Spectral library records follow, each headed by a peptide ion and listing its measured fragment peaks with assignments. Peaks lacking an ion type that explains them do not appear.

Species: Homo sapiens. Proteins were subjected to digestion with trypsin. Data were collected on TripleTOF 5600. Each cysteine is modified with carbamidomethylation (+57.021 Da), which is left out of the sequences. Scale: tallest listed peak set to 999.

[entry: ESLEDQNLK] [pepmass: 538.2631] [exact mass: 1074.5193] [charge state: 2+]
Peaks
84.0797 [133] (Imm-K-NH3)
86.0973 [340] (Imm-L/I)
102.0548 [204] (a1)
129.1017 [199] (y1-H2O)
130.0888 [139] (y1-NH3)
147.1148 [140] (y1)
189.0903 [200] (a2)
217.0810 [133] (b2)
260.1945 [155] (y2)
312.1532 [294] (b3-H2O)
374.2425 [251] (y3)
430.2304 [222] (y7++)
441.1909 [133] (b4-H2O)
485.2674 [253] (y4-NH3)
600.3087 [135] (y5-NH3)
617.3221 [431] (y5)
728.3712 [224] (y6-H2O)
746.3820 [999] (y6)
859.4395 [358] (y7)
946.5012 [234] (y8)
Probability correct: 0.99

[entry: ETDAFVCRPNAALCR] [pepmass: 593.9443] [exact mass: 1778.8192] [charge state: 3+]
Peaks
175.1158 [93] (y1)
213.0856 [119] (b2-H2O)
231.1016 [91] (b2)
328.1138 [239] (b3-H2O)
346.1224 [99] (b3)
399.1538 [201] (b4-H2O)
546.2181 [144] (b5-H2O)
559.2721 [598] (y9++)
600.2897 [118] (y10-NH3++)
608.8049 [999] (y10++)
682.3343 [945] (y11++)
717.8532 [284] (y12++)
775.3664 [375] (y13++)
801.4182 [122] (y7)
825.9020 [78] (y14++)
Probability correct: 0.99

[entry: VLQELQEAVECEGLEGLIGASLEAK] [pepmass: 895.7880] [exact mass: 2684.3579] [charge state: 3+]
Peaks
86.0969 [303] (Imm-L/I)
300.1600 [379] (int EAV)
329.1862 [303] (y3-H2O)
347.1902 [241] (y3)
452.2545 [200] (b4-H2O)
460.2809 [313] (y4)
470.2669 [379] (b4)
547.3160 [307] (y5)
565.3494 [199] (b5-H2O)
583.3527 [416] (b5)
618.3552 [341] (y6)
675.3618 [806] (y7)
711.4062 [227] (b6)
788.4507 [732] (y8)
911.4884 [661] (b8)
958.5545 [999] (y10)
1010.5611 [689] (b9)
1087.6265 [227] (y11)
1139.6157 [265] (b10)
Probability correct: 0.99